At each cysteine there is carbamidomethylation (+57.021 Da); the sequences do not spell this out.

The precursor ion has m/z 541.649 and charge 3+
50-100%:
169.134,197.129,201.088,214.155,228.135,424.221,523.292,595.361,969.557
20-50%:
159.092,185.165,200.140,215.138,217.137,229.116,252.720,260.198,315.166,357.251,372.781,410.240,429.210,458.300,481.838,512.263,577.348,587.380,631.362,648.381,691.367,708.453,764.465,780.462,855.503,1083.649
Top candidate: QLAEVINFLHTPIK
Confidence in the match: almost certain
PTMs: none
Elemental formula: C76H123N19O20
Intensity explained: 37%
Bonds covered: 7 of 13
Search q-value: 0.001
Order not fixed by the main ion series: Q1-I6, I13-K14
Interpreted peaks: y2 at 260.198, y3 at 357.251, y4 at 458.300, y5 at 595.361, y6 at 708.453, y7 at 855.503, y8 at 969.557, y5-H2O at 577.348, b4-H2O at 424.221, b5-H2O at 523.292, a2 at 214.155, internal NFLH at 512.263

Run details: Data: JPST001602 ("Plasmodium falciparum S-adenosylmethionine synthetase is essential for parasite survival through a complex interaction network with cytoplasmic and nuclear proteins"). Experimental condition: organism: Plasmodium falciparum; strain: NF54; extract: streptavidin pull-down of biotinylated proteins; method: nanoLC-MS/MS Orbitrap Exploris 480 DDA positive mode. Proteins were proteolysed with trypsin. The experiment used HCD for fragmentation.